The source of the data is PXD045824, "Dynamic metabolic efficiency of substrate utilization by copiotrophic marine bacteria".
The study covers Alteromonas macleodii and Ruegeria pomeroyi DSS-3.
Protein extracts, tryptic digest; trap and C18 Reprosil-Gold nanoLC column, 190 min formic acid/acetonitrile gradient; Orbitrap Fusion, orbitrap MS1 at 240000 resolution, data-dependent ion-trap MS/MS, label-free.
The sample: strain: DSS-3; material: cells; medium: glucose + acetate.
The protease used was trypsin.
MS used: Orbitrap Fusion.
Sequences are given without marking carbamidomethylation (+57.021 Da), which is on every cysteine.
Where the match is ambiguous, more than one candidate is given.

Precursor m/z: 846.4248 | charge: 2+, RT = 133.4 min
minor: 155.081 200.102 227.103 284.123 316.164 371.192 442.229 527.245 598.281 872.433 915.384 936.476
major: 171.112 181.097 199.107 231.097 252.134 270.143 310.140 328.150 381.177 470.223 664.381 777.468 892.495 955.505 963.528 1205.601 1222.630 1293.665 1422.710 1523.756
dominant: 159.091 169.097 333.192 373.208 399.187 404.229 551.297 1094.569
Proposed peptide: APTEAQMADLLFAWK (very strong, 99%)
Molecular formula: C78H118N18O22S | Monoisotopic mass: 1690.8389 Da | Precursor mass error: -2.3 ppm | Intensity explained: 86% | Bond coverage: 12 of 14 | Protein's organism: Ruegeria pomeroyi | Order not fixed by the main ion series: A1-P2, W14-K15
Fragment assignments:
  159.091 imm(W)
  169.097 b2
  171.112 int(PT-CO)
  181.097 int(PT-H2O)
  199.107 int(PT)
  200.102 int(AQ)
  231.097 int(TE)
  252.134 b3-H2O
  270.143 b3
  310.140 int(PTE-H2O)
  316.164 y2-NH3
  328.150 int(PTE)
  333.192 y2
  371.192 a4
  381.177 b4-H2O
  399.187 b4
  404.229 y3
  442.229 a5
  470.223 b5
  527.245 int(PTEAQ)
  551.297 y4
  598.281 b6
  664.381 y5
  777.468 y6
  892.495 y7
  915.384 b9
  963.528 y8
  1094.569 y9
  1205.601 y10-NH3
  1222.630 y10
  1293.665 y11
  1422.710 y12
  1523.756 y13